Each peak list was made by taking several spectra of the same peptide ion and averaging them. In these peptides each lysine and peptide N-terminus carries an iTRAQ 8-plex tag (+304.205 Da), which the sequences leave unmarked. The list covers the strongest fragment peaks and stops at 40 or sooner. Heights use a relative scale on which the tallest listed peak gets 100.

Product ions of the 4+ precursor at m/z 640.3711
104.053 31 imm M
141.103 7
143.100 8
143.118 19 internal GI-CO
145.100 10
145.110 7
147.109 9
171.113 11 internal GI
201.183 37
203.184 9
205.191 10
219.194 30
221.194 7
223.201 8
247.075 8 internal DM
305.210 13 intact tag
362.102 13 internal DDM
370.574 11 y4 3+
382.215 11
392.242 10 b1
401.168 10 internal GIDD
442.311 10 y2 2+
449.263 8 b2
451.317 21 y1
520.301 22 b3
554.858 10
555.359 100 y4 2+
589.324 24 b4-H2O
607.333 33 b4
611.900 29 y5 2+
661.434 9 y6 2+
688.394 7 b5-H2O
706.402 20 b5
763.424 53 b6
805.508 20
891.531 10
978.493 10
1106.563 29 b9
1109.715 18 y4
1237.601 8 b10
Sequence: SGASVGIDDMVIPEKK 99%
Calculated monoisotopic mass: 2557.4554 Da
Source protein: DNA-directed RNA polymerase subunit beta' (rpoC, P0A8T7)
Residues: 635-650
Protein's organism: Escherichia coli

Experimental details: Derived from Escherichia coli. Fragmentation used: HCD.